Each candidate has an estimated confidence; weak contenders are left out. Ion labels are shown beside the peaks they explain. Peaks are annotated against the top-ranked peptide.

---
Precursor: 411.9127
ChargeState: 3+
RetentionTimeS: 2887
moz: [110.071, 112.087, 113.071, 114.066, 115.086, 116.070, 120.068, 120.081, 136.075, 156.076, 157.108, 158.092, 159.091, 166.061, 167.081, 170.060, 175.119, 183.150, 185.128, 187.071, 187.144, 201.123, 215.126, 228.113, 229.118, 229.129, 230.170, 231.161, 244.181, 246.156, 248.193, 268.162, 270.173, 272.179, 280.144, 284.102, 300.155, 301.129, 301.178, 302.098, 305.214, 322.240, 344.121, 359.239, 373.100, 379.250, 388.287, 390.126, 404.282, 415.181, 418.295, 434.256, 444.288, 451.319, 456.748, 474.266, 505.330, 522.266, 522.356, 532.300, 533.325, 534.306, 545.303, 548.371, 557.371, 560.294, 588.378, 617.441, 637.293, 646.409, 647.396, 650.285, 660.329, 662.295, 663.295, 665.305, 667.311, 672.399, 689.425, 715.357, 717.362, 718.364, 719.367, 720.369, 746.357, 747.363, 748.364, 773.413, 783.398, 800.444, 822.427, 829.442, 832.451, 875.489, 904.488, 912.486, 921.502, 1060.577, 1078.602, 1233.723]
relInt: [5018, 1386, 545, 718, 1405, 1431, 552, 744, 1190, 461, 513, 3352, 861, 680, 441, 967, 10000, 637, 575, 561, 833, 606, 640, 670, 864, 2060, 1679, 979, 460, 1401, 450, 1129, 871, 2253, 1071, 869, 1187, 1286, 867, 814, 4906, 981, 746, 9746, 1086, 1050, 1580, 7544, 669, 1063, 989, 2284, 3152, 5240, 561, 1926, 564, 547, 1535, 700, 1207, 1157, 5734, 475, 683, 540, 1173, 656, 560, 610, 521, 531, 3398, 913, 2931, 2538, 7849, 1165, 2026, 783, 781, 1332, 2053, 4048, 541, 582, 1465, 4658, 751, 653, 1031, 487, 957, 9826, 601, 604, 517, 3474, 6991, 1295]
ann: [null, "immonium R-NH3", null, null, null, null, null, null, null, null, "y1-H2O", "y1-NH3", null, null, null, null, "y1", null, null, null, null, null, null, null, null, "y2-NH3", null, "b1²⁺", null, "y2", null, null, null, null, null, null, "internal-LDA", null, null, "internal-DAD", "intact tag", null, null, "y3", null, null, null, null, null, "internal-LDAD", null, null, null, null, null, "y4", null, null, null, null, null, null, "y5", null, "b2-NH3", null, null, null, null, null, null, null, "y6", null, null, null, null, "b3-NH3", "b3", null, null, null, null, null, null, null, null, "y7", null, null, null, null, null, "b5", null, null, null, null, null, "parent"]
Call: [TMTpro]-RLDADLAR
Assignment confidence: high
Calculated mass: 1232.7162 Da | Mass error: +0.1 ppm | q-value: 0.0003 | Taxon: Mus musculus | Neutral mass: 1232.716 Da | Stretches of unproven order: none

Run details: Organism(s): Mus musculus. Recorded for this sample: material: chondrocytes; extract: total protein (unenriched); fraction: 11. The digesting enzyme was trypsin. These spectra were measured on Orbitrap Fusion Lumos.